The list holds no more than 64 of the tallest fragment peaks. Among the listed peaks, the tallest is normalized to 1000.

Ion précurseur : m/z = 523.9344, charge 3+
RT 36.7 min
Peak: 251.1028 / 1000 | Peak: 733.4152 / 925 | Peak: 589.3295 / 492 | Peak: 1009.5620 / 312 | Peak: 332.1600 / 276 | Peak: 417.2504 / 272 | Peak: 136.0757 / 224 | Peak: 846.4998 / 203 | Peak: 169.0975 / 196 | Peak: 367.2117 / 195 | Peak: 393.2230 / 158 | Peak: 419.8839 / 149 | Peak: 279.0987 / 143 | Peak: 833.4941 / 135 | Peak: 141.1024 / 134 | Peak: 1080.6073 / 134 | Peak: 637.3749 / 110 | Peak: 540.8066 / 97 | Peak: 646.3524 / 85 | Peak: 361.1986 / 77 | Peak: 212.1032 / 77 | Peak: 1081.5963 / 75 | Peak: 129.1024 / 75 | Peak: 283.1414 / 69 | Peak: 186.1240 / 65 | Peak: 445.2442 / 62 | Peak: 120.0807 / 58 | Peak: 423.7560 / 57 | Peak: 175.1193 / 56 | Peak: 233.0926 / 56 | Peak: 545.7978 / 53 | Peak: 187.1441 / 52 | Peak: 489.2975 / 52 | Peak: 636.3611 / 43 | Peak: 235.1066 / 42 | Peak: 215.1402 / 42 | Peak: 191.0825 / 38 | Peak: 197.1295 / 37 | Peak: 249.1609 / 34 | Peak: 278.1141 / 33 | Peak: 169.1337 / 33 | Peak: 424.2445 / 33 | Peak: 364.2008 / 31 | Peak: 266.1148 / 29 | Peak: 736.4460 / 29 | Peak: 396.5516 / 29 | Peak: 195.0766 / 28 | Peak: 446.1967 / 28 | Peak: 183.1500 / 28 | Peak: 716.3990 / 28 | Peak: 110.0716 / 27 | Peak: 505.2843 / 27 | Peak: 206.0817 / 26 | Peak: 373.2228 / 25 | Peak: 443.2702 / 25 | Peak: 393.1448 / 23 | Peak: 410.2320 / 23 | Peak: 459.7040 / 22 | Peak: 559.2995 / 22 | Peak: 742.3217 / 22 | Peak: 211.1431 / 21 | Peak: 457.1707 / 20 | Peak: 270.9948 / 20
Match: DYNPAYLPFKWR 0.99
Bond coverage: 10 of 11
Organism: Cellulophaga lytica
Neutral mass: 1568.781 Da
Residues the ladder does not order: D1-Y2
Ion assignments:
Peak: 251.1028 / 1000 "a2+" | Peak: 733.4152 / 925 "y5+" | Peak: 589.3295 / 492 "y9++" | Peak: 1009.5620 / 312 "y7+" | Peak: 332.1600 / 276 "internal-PAY" | Peak: 417.2504 / 272 "unassigned" | Peak: 136.0757 / 224 "Imm-Y" | Peak: 846.4998 / 203 "y6+" | Peak: 169.0975 / 196 "internal-PA" | Peak: 367.2117 / 195 "y5++" | Peak: 393.2230 / 158 "y9+++" | Peak: 419.8839 / 149 "unassigned" | Peak: 279.0987 / 143 "b2+" | Peak: 833.4941 / 135 "unassigned" | Peak: 141.1024 / 134 "internal-PA-CO" | Peak: 1080.6073 / 134 "y8+" | Peak: 637.3749 / 110 "unassigned" | Peak: 540.8066 / 97 "y8++" | Peak: 646.3524 / 85 "y10++" | Peak: 361.1986 / 77 "y2+" | Peak: 212.1032 / 77 "internal-NP" | Peak: 1081.5963 / 75 "unassigned" | Peak: 129.1024 / 75 "unassigned" | Peak: 283.1414 / 69 "internal-NPA" | Peak: 186.1240 / 65 "unassigned" | Peak: 445.2442 / 62 "internal-PAYL" | Peak: 120.0807 / 58 "Imm-F" | Peak: 423.7560 / 57 "y6++" | Peak: 175.1193 / 56 "y1+" | Peak: 233.0926 / 56 "unassigned" | Peak: 545.7978 / 53 "unassigned" | Peak: 187.1441 / 52 "unassigned" | Peak: 489.2975 / 52 "y3+" | Peak: 636.3611 / 43 "y4+" | Peak: 235.1066 / 42 "internal-AY" | Peak: 215.1402 / 42 "unassigned" | Peak: 191.0825 / 38 "unassigned" | Peak: 197.1295 / 37 "unassigned" | Peak: 249.1609 / 34 "unassigned" | Peak: 278.1141 / 33 "internal-YN" | Peak: 169.1337 / 33 "unassigned" | Peak: 424.2445 / 33 "unassigned" | Peak: 364.2008 / 31 "unassigned" | Peak: 266.1148 / 29 "unassigned" | Peak: 736.4460 / 29 "unassigned" | Peak: 396.5516 / 29 "unassigned" | Peak: 195.0766 / 28 "unassigned" | Peak: 446.1967 / 28 "unassigned" | Peak: 183.1500 / 28 "internal-LP-CO" | Peak: 716.3990 / 28 "y5-NH3+" | Peak: 110.0716 / 27 "unassigned" | Peak: 505.2843 / 27 "y7++" | Peak: 206.0817 / 26 "unassigned" | Peak: 373.2228 / 25 "internal-PFK" | Peak: 443.2702 / 25 "unassigned" | Peak: 393.1448 / 23 "b3+" | Peak: 410.2320 / 23 "unassigned" | Peak: 459.7040 / 22 "unassigned" | Peak: 559.2995 / 22 "unassigned" | Peak: 742.3217 / 22 "unassigned" | Peak: 211.1431 / 21 "internal-LP" | Peak: 457.1707 / 20 "unassigned" | Peak: 270.9948 / 20 "unassigned"

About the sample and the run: Species listed for the study: Cellulophaga lytica and Pseudosulfitobacter pseudonitzschiae. Sample details: material: cells from agar colonies; medium: RMAR agar (1.2% agar). The digest was prepared with trypsin. Note that the data were acquired on Orbitrap Exploris 480 with HCD fragmentation.